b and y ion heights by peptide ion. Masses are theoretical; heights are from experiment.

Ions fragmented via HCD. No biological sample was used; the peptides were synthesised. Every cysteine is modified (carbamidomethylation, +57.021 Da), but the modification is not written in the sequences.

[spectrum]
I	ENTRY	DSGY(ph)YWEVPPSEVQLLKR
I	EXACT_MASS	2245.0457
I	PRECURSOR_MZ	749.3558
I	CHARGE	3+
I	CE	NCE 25
• 583.848 / 100 [y10(2+)]
• 790.943 / 30 [y13(2+)]
• 872.475 / 26 [y14(2+)]
• 697.904 / 20 [y12(2+)]
• 633.382 / 18 [y11(2+)]
• 503.117 / 17 [b4]
• 1080.371 / 13 [b8]
• 1166.689 / 13 [y10]
• 666.181 / 10 [b5]
• 981.303 / 9 [b7]
• 1022.501 / 8 [y16(2+)]
• 852.260 / 6 [b6]
• 1069.636 / 5 [y9]
• 535.322 / 3 [y9(2+)]
• 993.990 / 3 [y15(2+)]
• 203.066 / 2 [b2]
• 260.088 / 1 [b3]
• 657.441 / 1 [y5]

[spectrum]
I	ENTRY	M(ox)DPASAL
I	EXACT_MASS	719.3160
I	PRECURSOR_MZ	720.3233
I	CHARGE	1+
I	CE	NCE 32
• 458.261 / 100 [y5]
• 263.070 / 61 [b2]
• 360.122 / 37 [b3]
• 431.159 / 37 [b4]
• 518.192 / 19 [b5]
• 589.229 / 19 [b6]
• 290.171 / 11 [y3]
• 132.102 / 3 [y1]
• 203.139 / 3 [y2]

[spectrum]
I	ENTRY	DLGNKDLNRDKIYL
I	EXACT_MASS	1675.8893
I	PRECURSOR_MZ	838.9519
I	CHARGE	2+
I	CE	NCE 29
• 691.873 / 100 [b12(2+)]
• 773.405 / 83 [b13(2+)]
• 635.331 / 56 [b11(2+)]
• 781.438 / 38 [y13(2+)]
• 724.896 / 22 [y12(2+)]
• 1149.626 / 20 [y9]
• 295.165 / 13 [y2]
• 1034.599 / 13 [y8]
• 229.118 / 9 [b2]
• 643.305 / 9 [b6]
• 1141.560 / 8 [b10]
• 1269.655 / 8 [b11]
• 536.344 / 6 [y4]
• 639.364 / 6 [y10(2+)]
• 696.386 / 6 [y11(2+)]
• 921.515 / 6 [y7]
• 1382.739 / 6 [b12]
• 1277.721 / 5 [y10]
• 286.140 / 4 [b3]
• 400.183 / 4 [b4]
• 528.278 / 4 [b5]
• 571.283 / 4 [b10(2+)]
• 756.389 / 4 [b7]
• 807.472 / 4 [y6]
• 1448.786 / 4 [y12]
• 870.432 / 2 [b8]
• 1026.533 / 2 [b9]
• 408.249 / 1 [y3]
• 651.371 / 1 [y5]